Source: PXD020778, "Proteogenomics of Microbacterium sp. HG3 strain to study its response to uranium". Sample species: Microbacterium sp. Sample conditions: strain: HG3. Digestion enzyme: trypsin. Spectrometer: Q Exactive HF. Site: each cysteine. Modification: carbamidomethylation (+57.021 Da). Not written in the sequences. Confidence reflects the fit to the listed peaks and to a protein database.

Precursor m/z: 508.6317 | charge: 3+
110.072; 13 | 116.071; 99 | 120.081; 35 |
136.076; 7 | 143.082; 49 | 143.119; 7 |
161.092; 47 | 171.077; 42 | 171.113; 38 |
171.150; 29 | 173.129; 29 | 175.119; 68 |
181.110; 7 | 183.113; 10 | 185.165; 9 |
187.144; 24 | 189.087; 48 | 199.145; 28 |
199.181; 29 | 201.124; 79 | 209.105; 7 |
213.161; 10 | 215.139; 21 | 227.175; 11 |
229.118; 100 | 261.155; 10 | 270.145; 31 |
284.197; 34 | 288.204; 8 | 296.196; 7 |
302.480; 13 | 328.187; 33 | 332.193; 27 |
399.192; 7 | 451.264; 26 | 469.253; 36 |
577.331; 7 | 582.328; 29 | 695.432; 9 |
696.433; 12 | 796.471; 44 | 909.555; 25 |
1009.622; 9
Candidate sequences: {"STVEVVLTILHAGGK": "99%"}
Modifications: none
Formula: C68H118N18O21
Precursor mass error: +0.9 ppm
Bond coverage: 8 of 14
Matched peaks:
b2: 189.087
a2: 161.092
y8: 796.471
b2-H2O: 171.077
y5: 469.253
int(VEV): 328.187
b3-H2O: 270.145
y6: 582.328
y4: 332.193
y9: 909.555
immonium H: 110.072
y3: 261.155
y7: 695.432
b4-H2O: 399.192